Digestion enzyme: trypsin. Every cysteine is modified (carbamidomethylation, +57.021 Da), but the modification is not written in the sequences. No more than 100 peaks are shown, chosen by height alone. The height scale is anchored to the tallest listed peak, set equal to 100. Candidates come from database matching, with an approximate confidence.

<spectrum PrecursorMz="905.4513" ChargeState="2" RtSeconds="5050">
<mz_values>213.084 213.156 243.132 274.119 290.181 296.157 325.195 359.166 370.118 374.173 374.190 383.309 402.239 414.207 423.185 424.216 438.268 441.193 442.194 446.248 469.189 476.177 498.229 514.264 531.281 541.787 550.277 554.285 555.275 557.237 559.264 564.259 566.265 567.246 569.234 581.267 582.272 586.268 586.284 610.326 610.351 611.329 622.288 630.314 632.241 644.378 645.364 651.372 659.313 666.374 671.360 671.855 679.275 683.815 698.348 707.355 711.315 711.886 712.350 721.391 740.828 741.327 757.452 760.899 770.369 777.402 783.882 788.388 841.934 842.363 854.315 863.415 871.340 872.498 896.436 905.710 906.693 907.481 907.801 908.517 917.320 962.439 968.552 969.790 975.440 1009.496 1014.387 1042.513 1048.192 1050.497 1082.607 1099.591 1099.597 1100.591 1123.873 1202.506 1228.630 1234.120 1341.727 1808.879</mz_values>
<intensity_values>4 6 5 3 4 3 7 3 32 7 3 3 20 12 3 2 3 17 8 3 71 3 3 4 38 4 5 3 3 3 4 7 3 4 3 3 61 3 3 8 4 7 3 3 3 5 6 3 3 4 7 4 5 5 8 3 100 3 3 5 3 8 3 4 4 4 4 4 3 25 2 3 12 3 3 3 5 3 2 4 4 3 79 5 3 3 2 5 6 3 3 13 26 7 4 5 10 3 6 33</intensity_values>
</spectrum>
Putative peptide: (-17.03)-QEEVLEMPNLIEVQR
Confidence: 99%
PTMs: cyclisation to pyroglutamate on the N-terminus
Monoisotopic mass: 1808.8979 Da
Error: -5.4 ppm
Share of listed intensity explained: 61%
Backbone bonds with an ion: 9 of 14
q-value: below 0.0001
Order not fixed by the main ion series: Q1-E3, P8-N9, V13-R15
Interpreted peaks:
| m/z | ion |
|---|---|
| 711.315 | b6 |
| 968.552 | y8 |
| 469.189 | b4 |
| 582.272 | b5 |
| 531.281 | y4 |
| 370.118 | b3 |
| 842.363 | b7 |
| 402.239 | y3 |
| 441.193 | a4 |
| 1099.591 | y9 |
| 1228.630 | y10 |
| 442.194 | a4 isotope |
| 374.173 | LEM internal |
| 1100.591 | y9 isotope |
| 564.259 | b5-H2O |
| 671.360 | y11++ |
| 1341.727 | y11 |
| 243.132 | LE internal |
| 644.378 | y5 |
| 213.084 | a2 |
| 541.787 | y9-NH3++ |
| 514.264 | y4-NH3 |
| 666.374 | PNLIEV internal |
| 711.886 | y12-H2O++ |
| 438.268 | PNLI internal |
| 896.436 | precursor-H2O++ |
| 757.452 | y6 |